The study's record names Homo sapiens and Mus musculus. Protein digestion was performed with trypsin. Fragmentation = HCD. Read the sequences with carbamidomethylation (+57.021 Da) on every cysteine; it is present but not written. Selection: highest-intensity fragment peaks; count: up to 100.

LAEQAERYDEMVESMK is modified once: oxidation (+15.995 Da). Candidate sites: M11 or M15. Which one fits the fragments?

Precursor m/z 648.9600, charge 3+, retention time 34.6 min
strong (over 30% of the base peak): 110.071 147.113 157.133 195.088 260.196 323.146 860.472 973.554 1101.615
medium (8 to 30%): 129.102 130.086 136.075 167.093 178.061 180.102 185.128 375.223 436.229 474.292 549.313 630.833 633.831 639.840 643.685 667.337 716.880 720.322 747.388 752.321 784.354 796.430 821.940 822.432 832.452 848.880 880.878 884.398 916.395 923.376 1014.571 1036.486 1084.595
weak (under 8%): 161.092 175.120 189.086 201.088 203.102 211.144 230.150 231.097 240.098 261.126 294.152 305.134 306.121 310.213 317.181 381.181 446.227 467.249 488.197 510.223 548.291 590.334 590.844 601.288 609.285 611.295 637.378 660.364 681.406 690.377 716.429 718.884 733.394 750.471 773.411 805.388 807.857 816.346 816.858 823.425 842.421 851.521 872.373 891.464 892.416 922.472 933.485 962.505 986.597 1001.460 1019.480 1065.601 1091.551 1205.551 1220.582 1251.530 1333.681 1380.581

The modification is on M15: LAEQAERYDEMVESM[Oxidation]K. Looking at y3 at 381.181, y4 at 510.223 and y5 at 609.285, the match is with M15, not with M11.

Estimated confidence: 99%
Fragment matches: y1 (147.113); a2 (157.133); y1-H2O (129.102); b2 (185.128); y15++ (916.395); y14-CH4SO++ (848.880); y14++ (880.878); y15-CH4SO++ (884.398); Imm-Y (136.075); y1-NH3 (130.086); y13-CH4SO++ (784.354); y12++ (752.321); y12-CH4SO++ (720.322); y3 (381.181); y5 (609.285); y13++ (816.346); y4 (510.223); y4-CH4SO (446.227); y3-CH4SO (317.181); y2 (294.152); y14-NH3++ (872.373); b10 (1205.551); y2-CH4SO (230.150)
Probable co-eluting peptide: GHQLLSADVDIK, 2+, precursor 648.35. Ions: b2 (195.088); y2 (260.196); b3 (323.146); y3 (375.223); b4 (436.229); y4 (474.292); b5 (549.313); y7 (747.388); y8 (860.472); y9 (973.554); y10 (1101.615)